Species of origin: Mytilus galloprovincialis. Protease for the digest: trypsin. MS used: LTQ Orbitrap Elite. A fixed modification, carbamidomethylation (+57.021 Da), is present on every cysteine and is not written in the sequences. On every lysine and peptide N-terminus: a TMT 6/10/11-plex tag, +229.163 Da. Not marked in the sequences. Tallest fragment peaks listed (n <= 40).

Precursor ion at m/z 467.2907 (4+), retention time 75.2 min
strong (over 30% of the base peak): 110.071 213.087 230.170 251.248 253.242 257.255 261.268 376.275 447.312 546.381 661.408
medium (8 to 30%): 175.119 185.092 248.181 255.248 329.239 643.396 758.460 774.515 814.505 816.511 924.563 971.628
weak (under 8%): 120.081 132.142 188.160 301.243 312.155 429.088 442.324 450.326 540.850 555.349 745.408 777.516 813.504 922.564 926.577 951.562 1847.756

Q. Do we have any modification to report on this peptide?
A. The answer is no.

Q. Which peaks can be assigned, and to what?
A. immonium H at 110.071, y2 at 447.312, tag ion at 230.170, y4 at 661.408, y1 at 376.275, y3 at 546.381, b5 at 971.628, y5 at 758.460, b1 at 329.239, y4-H2O at 643.396, a1 at 301.243, b2 at 442.324, int PDV at 312.155

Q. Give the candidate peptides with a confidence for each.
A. VLGKDHPDVAK (confidence 0.99)

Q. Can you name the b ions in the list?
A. b1, b2 and b5.

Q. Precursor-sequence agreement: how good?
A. Theory gives m/z 467.2909; the error is then -0.3 ppm.

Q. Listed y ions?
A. y1, y2, y3, y4 and y5.

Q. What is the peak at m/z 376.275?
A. Peak at m/z 376.275, assigned y1: the last residue (K), charge 1+.